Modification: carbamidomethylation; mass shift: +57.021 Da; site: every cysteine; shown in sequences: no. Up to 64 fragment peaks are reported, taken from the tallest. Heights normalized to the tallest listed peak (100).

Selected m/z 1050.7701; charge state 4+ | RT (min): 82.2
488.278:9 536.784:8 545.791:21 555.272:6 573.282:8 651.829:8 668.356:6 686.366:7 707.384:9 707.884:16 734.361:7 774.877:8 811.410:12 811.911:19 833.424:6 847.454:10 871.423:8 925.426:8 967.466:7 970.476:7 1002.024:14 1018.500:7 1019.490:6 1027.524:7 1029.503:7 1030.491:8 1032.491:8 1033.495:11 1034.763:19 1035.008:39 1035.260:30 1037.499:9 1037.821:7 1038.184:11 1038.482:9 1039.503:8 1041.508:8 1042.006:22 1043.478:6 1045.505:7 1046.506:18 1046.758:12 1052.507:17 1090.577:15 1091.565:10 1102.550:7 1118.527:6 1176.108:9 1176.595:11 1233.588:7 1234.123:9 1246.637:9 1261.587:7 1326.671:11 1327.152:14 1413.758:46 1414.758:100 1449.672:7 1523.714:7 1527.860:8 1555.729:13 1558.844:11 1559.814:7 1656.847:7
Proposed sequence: RNPQTHLKDPDM[Oxidation]VWDFWSLRPESLHQVSFLFSDR
How sure: 90%
Not ruled out: none found
Modifications: oxidation on M12 | Chemical formula: C190H279N53O54S | Precursor mass error: +1.8 ppm | Bond coverage: 12 of 33 | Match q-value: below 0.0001 | Neutral mass: 4199.051 Da | Order not shown by the fragments: R1-H6, P10-D11, W17-Q26, S28-R34
Fragment ions: 488.278 -> b8²⁺; 536.784 -> b9-H2O²⁺; 545.791 -> b9²⁺; 651.829 -> b11²⁺; 734.361 -> b6; 774.877 -> b13²⁺; 847.454 -> b7; 871.423 -> y7; 925.426 -> b15²⁺; 970.476 -> y8; 1034.763 -> precursor-CH4SO⁴⁺; 1035.008 -> precursor-CH4SO⁴⁺ 13C; 1035.260 -> precursor-CH4SO⁴⁺ 13C2; 1037.499 -> y25³⁺; 1046.506 -> precursor-NH3⁴⁺; 1046.758 -> precursor-NH3⁴⁺ 13C; 1090.577 -> b9; 1102.550 -> y18²⁺; 1118.527 -> y27³⁺; 1176.108 -> y19²⁺; 1233.588 -> y20²⁺; 1261.587 -> b20-NH3²⁺; 1326.671 -> y21²⁺; 1449.672 -> b12; 1555.729 -> y25²⁺

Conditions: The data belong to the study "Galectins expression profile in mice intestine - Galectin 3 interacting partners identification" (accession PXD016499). The specimen is from Mus musculus. The digesting enzyme was trypsin. Fragmentation by HCD.